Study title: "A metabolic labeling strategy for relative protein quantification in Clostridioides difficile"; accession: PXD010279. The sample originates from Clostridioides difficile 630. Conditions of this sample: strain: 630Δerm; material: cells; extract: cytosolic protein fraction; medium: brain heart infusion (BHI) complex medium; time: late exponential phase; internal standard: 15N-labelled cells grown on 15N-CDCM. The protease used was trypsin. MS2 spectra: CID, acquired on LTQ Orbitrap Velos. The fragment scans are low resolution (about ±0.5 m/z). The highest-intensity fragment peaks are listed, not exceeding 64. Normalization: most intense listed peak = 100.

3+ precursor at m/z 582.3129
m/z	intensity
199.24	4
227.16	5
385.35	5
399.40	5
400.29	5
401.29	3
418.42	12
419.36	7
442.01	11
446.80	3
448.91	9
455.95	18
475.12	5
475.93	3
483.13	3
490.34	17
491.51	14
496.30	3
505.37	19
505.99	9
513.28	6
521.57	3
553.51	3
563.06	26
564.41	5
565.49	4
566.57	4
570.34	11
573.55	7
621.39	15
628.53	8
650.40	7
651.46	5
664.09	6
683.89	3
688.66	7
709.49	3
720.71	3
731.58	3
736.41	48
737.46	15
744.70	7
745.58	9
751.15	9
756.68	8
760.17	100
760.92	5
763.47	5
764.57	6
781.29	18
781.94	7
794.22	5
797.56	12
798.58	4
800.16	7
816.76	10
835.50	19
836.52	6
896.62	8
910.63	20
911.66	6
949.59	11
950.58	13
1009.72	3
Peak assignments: y5 at 490.34 | y6 +M at 621.39 | y7 +D at 736.41 | y8 +V at 835.50 | y8^2 at 418.42 | y13^2 at 731.58 | y14^2 +G at 760.17 | y15^2 +L at 816.76 | b2 +LL at 227.16 | b7 at 797.56 | b8 +L at 910.63 | b8^2 at 455.95 | b9 +V at 1009.72 | b9^2 at 505.37 | b10^2 +D at 563.06 | b11^2 +M at 628.53 | b12^2 +A at 664.09 | b15^2 +NAS at 800.16 | y14-H2O^2 at 751.15 | a2 at 199.24 | y7 13C at 737.46 | b7 13C at 798.58 | y8 13C at 836.52 | b8 13C at 911.66
Sequence: LLGDRELLVDMANASK
Estimated confidence: high
Other contenders: nothing close
Chemical formula: C74H129N21O25S
Calculated mass: 1743.9189 Da
Intensity explained: 60%
Backbone bonds with an ion: 10 of 15
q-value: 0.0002
Protein: UDP-N-acetylglucosamine--N-acetylmuramyl-(pentapeptide) pyrophosphoryl-undecaprenol N-acetylglucosamine transferase (murG, Q182Y6)
Observed mass: 1743.917 Da